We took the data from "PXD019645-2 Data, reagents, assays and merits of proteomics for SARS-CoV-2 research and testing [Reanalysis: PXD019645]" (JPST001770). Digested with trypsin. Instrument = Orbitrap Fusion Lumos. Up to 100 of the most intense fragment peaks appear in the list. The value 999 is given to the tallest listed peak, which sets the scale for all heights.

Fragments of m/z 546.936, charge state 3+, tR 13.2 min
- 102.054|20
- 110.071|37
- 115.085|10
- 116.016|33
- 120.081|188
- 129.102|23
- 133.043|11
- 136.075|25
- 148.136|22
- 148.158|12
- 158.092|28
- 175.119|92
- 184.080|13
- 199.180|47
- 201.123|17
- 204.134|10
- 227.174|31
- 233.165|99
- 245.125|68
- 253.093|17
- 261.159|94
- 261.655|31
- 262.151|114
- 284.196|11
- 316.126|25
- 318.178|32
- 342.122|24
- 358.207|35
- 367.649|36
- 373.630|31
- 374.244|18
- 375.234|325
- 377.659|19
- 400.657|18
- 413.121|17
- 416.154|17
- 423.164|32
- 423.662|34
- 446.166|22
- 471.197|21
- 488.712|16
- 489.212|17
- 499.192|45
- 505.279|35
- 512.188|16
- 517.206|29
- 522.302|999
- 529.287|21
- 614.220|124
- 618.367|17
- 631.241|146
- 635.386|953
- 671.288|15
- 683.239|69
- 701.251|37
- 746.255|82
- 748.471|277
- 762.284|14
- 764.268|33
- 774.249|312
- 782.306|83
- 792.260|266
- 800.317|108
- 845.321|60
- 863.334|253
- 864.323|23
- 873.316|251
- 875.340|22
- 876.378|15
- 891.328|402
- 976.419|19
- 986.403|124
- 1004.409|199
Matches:
1. ESYHDC(cam)VLLFLSR (0.99)
Chemical formula: C73H111N19O22S; Explained intensity: 83%; Cleavages seen: 8 of 12; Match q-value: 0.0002; Neutral mass: 1637.786 Da
Annotation: 175.119 is y1 | 262.151 is y2 | 375.234 is y3 | 522.302 is y4 | 261.655 is y4^2+ | 635.386 is y5 | 748.471 is y6 | 517.206 is b4 | 792.260 is b6 | 891.328 is b7 | 446.166 is b7^2+ | 1004.409 is b8 | 158.092 is y1-NH3 | 245.125 is y2-NH3 | 358.207 is y3-NH3 | 505.279 is y4-NH3 | 499.192 is b4-H2O | 614.220 is b5-H2O | 774.249 is b6-H2O | 873.316 is b7-H2O | 986.403 is b8-H2O | 102.054 is a1 | 489.212 is a4 | 764.268 is a6 | 863.334 is a7 | 976.419 is a8 | 199.180 is int LL-CO | 201.123 is int LS | 227.174 is int LL | 233.165 is int LF-CO | 253.093 is int HD | 261.159 is int LF | 374.244 is int LLF | 413.121 is int HDC(cam) | 416.154 is int YHD | 512.188 is int HDC(cam)V | 110.071 is imm. H | 120.081 is imm. F | 133.043 is imm. C(cam) | 136.075 is imm. Y